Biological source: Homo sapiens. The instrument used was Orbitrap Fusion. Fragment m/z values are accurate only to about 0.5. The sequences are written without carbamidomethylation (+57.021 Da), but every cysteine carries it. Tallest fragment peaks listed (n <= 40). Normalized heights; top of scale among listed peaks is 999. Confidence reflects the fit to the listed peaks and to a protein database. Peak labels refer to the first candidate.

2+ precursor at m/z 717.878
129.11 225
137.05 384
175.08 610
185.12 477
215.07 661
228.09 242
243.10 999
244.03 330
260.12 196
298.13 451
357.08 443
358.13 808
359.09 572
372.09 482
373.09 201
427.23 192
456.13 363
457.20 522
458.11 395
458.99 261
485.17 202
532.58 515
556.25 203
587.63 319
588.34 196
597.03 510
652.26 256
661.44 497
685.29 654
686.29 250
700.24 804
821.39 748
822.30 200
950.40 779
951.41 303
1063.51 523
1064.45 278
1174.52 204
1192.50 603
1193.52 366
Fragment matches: 185.12 -> y1 | 215.07 -> a2 | 243.10 -> b2 | 298.13 -> y2 | 372.09 -> b3 | 427.23 -> y3 | 457.20 -> a4 | 485.17 -> b4 | 556.25 -> y4 | 597.03 -> y9^2 | 652.26 -> y10-H2O^2 | 661.44 -> y10^2 | 685.29 -> y5 | 686.29 -> y5 M+1 | 821.39 -> y6 | 822.30 -> y6 M+1 | 950.40 -> y7 | 951.41 -> y7 M+1 | 1063.51 -> y8 | 1064.45 -> y8 M+1 | 1174.52 -> y9-H2O | 1192.50 -> y9 | 1193.52 -> y9 M+1
Possible identities:
1) LEELEK(+8)EEELR(+10): very high, 99%
Molecular formula: C48[13C]12H101N9[15N]6O24 | Calculated monoisotopic mass: 1433.7369 Da | Intensity explained: 60% | Bond coverage: 10 of 10 | Neutral mass: 1433.741 Da | Order not shown by the fragments: none